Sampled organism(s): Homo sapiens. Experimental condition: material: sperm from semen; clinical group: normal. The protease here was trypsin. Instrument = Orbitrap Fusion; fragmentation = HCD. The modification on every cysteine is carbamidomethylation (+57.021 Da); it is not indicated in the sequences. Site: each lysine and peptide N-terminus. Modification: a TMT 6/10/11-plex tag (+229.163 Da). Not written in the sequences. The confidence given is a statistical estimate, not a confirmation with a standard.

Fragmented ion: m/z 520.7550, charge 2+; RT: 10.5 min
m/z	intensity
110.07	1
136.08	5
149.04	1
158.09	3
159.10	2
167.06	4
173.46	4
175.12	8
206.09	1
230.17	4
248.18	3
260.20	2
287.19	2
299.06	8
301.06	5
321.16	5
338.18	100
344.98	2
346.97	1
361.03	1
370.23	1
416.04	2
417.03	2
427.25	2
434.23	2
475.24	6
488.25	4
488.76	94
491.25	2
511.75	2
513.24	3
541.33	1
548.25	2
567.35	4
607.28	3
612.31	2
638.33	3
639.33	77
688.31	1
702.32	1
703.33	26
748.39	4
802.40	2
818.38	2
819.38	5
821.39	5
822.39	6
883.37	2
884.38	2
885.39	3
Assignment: GM[Oxidation]GPDYR (0.98)
Mods: oxidation on M2; Chemical formula: C41[13C]4H70N11[15N]O14S; Calculated monoisotopic mass: 1039.4960 Da; Precursor error: -0.5 ppm; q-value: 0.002
Labelled peaks:
175.12 y1
338.18 y2
607.28 y5
287.19 b1
434.23 b2
491.25 b3
703.33 b5
158.09 y1-NH3
321.16 y2-NH3
370.23 b2-CH4SO
427.25 b3-CH4SO
639.33 b5-CH4SO
488.76 prec-CH4SO 2+
511.75 prec-H2O 2+
136.08 immonium Y
230.17 whole tag